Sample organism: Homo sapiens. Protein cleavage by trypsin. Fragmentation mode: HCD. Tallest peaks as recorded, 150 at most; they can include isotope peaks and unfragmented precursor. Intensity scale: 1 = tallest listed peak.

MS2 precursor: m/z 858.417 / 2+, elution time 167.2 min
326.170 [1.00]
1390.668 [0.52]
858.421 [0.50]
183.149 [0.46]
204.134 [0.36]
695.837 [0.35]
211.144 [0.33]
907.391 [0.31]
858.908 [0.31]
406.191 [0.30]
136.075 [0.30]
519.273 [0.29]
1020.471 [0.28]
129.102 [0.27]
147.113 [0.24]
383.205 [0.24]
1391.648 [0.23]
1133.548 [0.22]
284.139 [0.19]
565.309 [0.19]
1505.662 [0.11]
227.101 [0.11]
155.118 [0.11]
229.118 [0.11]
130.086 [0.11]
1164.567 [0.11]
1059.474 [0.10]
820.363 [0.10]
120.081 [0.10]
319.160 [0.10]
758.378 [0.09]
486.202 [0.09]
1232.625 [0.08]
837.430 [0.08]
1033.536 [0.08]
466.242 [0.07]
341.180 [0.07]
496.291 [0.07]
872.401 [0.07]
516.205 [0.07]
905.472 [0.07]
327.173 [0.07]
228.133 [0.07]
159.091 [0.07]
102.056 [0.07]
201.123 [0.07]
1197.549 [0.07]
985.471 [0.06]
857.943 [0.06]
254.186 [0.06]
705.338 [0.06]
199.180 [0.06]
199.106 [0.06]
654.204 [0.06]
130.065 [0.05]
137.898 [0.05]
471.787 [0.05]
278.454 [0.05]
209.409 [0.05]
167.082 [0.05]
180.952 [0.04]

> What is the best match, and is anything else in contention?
{"PLDPEMQC[Carbamidomethyl]LLLSDGK": "99%"}

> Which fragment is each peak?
[(147.113, "y1"), (204.134, "y2"), (319.160, "y3"), (406.191, "y4"), (519.273, "y5"), (905.472, "y8"), (1033.536, "y9"), (1164.567, "y10"), (1390.668, "y12"), (695.837, "y12^2+"), (211.144, "b2"), (326.170, "b3"), (1197.549, "b10"), (129.102, "y1-H2O"), (130.086, "y1-NH3"), (183.149, "a2"), (858.421, "parent^2+"), (199.106, "int. PE-CO"), (201.123, "int. LS"), (227.101, "int. PE"), (229.118, "int. LD"), (486.202, "int. PEMQ"), (102.056, "imm E"), (327.173, "b3 13C")]

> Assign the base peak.
That's b3 at m/z 326.170, in other words the first 3 residues (PLD), charge 1+.

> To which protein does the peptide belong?
Glucose-6-phosphate exchanger SLC37A1 (SLC37A1, P57057), residues 282 to 296.